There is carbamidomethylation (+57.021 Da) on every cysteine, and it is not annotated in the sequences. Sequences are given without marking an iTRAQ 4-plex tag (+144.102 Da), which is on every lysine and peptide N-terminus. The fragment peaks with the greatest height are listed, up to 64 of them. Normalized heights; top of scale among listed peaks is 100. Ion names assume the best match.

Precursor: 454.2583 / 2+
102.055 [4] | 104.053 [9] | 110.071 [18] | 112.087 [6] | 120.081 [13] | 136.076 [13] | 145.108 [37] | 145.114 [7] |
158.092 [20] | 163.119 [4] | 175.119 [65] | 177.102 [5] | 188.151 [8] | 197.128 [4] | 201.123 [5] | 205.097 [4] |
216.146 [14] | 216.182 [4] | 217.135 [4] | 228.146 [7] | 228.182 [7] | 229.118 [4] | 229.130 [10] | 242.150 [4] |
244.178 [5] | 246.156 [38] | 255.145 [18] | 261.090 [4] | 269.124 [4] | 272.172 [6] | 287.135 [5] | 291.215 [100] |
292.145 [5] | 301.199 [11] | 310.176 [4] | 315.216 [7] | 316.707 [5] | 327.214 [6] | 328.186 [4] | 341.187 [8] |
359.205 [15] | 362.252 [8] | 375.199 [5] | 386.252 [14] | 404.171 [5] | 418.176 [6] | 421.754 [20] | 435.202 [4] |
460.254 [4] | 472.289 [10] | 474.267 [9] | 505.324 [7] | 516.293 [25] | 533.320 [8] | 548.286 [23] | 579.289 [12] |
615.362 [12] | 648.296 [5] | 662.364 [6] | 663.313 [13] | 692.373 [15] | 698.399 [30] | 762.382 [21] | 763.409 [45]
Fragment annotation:
175.119: y1+ +R
246.156: y2+ +A
375.199: y3+ +E
579.289: y5+ +GF
692.373: y6+ +L
216.146: b1+ +A
386.252: b3+ +LG
533.320: b4+ +F
662.364: b5+ +E
158.092: y1-NH3+
228.146: y2-H2O+
229.130: y2-NH3+
188.151: a1+
505.324: a4+
102.055: immonium E
112.087: immonium R-NH3
120.081: immonium F
145.108: cleaved tag
Best hit: ALGFEAR 99%
Modified residues: only the fixed ones
Calculated monoisotopic mass: 906.5045 Da
Share of listed intensity explained: 35%
Source protein: Peptide-N(4)-(N-acetyl-beta-glucosaminyl)asparagine amidase (Ngly1, Q9JI78)
Measured neutral mass: 906.502 Da

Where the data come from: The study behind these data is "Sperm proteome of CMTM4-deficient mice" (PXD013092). This one is from Mus musculus. Sample conditions: material: sperm; itraq mix: Cmtm4 knockout and wild type. The proteins had been digested by trypsin. The instrument was Q Exactive.